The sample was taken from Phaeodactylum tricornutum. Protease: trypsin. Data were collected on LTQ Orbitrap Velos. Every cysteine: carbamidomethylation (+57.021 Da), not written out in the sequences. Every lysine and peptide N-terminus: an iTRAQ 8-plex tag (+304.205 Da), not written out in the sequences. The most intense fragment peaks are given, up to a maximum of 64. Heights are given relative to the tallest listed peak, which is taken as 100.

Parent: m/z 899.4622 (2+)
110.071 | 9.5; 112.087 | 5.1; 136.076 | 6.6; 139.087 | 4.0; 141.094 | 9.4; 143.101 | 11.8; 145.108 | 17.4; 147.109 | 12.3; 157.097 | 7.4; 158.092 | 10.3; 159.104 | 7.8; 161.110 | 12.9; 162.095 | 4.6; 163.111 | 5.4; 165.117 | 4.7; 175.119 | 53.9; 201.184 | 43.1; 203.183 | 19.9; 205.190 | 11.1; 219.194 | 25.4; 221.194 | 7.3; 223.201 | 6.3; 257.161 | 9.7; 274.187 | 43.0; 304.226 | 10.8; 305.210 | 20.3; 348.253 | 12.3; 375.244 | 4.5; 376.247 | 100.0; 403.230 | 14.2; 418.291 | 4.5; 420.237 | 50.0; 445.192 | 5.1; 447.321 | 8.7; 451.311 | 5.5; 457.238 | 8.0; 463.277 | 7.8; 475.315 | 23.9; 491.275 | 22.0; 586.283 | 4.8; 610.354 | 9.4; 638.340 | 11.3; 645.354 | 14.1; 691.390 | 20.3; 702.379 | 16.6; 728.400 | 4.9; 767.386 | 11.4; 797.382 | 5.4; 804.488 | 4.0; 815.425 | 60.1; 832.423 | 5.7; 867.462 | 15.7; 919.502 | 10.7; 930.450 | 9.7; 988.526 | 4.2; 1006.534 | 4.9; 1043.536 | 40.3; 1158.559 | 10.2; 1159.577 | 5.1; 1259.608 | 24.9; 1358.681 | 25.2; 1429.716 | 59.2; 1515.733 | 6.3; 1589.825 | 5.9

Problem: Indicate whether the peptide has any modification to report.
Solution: Modified: yes (oxidation on M8 and deamidation on Q11).

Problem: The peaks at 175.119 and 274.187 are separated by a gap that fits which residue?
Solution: The peaks are 99.068 apart, matching valine (V) with residue mass 99.068.

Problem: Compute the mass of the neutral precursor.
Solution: Neutral mass: 1796.910 Da; formula: (m/z − 1.00728) × 2.

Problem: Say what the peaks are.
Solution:
mz,ion
376.247,b1
815.425,y7-CH4SO
175.119,y1
274.187,y2
1043.536,y9-CH4SO
1358.681,y12-CH4SO
1259.608,y11-CH4SO
475.315,b2
691.390,b4
305.210,cleaved tag
867.462,precursor-CH4SO 2+
403.230,y3
645.354,y5
348.253,a1
919.502,b6
158.092,y1-NH3
1158.559,y10-CH4SO
257.161,y2-NH3
930.450,y8-CH4SO
447.321,a2
112.087,immonium R-NH3
445.192,internal TDLD
1006.534,b7
988.526,b7-H2O

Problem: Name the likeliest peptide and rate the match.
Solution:
1) AVTDLDSM(ox)LEQ(deam)VR: 0.99

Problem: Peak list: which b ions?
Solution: b1, b2, b4, b6 and b7.

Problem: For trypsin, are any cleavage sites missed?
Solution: Missed cleavages: none.